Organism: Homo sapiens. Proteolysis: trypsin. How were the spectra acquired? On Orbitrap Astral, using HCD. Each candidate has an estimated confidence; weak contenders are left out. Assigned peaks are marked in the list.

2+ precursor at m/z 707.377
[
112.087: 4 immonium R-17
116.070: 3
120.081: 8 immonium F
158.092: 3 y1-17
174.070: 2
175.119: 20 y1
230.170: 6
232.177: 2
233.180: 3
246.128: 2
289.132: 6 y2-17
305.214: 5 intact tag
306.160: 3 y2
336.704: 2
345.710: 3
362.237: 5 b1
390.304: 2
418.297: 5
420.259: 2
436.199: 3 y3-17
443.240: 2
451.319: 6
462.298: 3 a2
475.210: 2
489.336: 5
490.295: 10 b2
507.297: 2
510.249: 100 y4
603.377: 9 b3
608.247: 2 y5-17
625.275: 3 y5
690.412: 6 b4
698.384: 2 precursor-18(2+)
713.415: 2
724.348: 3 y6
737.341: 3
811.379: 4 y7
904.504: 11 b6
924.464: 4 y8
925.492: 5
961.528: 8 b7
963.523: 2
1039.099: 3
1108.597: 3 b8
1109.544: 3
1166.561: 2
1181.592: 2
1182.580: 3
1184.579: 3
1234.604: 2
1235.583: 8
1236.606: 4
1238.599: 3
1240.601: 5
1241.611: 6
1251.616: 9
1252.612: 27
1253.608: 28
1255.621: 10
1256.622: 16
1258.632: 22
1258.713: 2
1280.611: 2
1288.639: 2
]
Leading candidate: (tmtpro)-GQISVDGFMR
Confidence: almost certain
Mods: a TMTpro tag on the N-terminus | Chemical formula: C55[13C]7H101N15[15N]2O18S | Matched intensity: 50% | Cleavages seen: 9 of 9 | Residues the ladder does not order: none